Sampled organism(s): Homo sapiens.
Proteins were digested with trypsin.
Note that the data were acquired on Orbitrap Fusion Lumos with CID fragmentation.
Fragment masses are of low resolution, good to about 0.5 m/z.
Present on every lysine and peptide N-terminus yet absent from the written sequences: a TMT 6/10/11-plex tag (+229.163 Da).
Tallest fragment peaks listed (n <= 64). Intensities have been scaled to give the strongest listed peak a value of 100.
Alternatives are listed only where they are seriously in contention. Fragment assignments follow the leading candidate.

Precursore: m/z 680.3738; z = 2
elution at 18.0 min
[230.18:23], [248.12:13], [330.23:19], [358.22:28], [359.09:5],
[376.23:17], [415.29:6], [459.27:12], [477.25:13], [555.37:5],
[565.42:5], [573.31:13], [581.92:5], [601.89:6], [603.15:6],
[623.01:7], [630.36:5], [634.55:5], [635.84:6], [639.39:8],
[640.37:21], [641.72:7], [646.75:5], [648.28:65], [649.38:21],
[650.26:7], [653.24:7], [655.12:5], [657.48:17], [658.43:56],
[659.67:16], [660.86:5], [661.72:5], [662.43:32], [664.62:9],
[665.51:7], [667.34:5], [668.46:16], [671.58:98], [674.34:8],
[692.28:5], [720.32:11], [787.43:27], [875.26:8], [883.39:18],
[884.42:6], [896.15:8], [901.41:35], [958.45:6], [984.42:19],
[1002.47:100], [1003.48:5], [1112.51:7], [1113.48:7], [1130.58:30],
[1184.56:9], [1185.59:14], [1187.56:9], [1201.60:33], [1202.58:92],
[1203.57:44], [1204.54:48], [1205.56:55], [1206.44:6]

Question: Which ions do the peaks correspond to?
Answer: 376.23 [y1] | 477.25 [y2] | 640.37 [y3] | 787.43 [y4] | 901.41 [y5] | 1002.47 [y6] | 358.22 [b1] | 459.27 [b2] | 573.31 [b3] | 720.32 [b4] | 883.39 [b5] | 984.42 [b6] | 555.37 [b3-H2O] | 330.23 [a1] | 692.28 [a4] | 671.58 [parent-H2O++] | 359.09 [b1 isotope] | 1003.48 [y6 isotope]

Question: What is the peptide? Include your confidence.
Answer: QTNFM[+31.9898]TK
Confidence: fairly confident

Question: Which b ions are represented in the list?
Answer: b1, b2, b3, b4, b5 and b6.